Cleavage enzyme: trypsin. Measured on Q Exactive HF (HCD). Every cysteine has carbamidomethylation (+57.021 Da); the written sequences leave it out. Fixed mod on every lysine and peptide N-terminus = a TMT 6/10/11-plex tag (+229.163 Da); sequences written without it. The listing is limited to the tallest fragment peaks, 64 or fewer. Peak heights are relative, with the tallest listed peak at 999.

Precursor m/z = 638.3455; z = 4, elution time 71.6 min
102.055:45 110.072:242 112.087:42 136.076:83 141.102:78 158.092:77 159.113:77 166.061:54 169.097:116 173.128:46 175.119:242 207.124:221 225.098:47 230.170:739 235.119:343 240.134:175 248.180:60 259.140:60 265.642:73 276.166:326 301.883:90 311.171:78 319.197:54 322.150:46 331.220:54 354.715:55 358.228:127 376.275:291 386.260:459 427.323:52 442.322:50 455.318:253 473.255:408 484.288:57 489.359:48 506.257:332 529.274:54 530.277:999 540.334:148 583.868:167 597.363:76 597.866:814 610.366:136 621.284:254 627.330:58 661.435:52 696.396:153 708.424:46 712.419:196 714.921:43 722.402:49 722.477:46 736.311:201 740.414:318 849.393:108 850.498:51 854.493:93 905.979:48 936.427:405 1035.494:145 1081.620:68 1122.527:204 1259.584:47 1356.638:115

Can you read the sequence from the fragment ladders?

A precursor at m/z 638.3455 with charge 4+ means a neutral mass of 2549.353 Da.

Series: y; read from: C-terminus; start: water plus a proton (19.018):
y1 175.119: +156.101 = R
y2 276.166: +101.047 = T
y4 506.257: +230.091 = maybe E + T, or M + V; order not shown
y5 621.284: +115.027 = D
y6 736.311: +115.027 = a mass that would fit D
y7 849.393: +113.082 = L/I
y8 936.427: +87.034 = S
y9 1035.494: +99.067 = V
y10 1122.527: +87.033 = S
y11 1259.584: +137.057 = H
y12 1356.638: +97.054 = P
End of the y ladder to MH+: 1193.72 = a stretch that the mass alone does not identify

b series from the N-terminal end, starting value H+ (1.007):
b1 358.228: +357.221 = Q with the terminal +229.16
b2 473.255: +115.027 = D
b3 530.277: +57.022 = G
b4 627.330: +97.053 = P
b5 740.414: +113.084 = L/I

From b 740.414, y 1356.638 and the neutral mass: 454.32 = maybe K(+229.16) + P; order not shown

The steps fix QDGPL[454.32]PHSVSL[115.027]D[230.091]TR, where a mass stands for residues that they leave open. Each L may be isoleucine.

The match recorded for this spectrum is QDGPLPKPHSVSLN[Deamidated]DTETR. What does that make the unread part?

PK[TMT6plex] weighs 454.311, for the gap of 454.32.
N[Deamidated] weighs 115.027, for the gap of 115.027.
TE weighs 230.090, for the gap of 230.091.
Whole peptide: calculated 2549.349 Da, measured 2549.353.

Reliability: high
Matched peaks: immonium E (102.055) | immonium H (110.072) | immonium R-NH3 (112.087) | y1-NH3 (158.092) | y1 (175.119) | int. PH-CO (207.124) | int. HS (225.098) | tag ion (230.170) | int. PH (235.119) | y2-NH3 (259.140) | y2 (276.166) | int. PHS (322.150) | b1 (358.228) | int. PK-CO (427.323) | int. PK (455.318) | b2 (473.255) | y4 (506.257) | b3 (530.277) | b7++ (597.866) | y5 (621.284) | b4 (627.330) | a5 (712.419) | b9++ (714.921) | b5-H2O (722.402) | y6 (736.311) | b5 (740.414) | y7 (849.393) | y14++ (905.979) | y8 (936.427) | y9 (1035.494) | y10 (1122.527) | y11 (1259.584) | y12 (1356.638)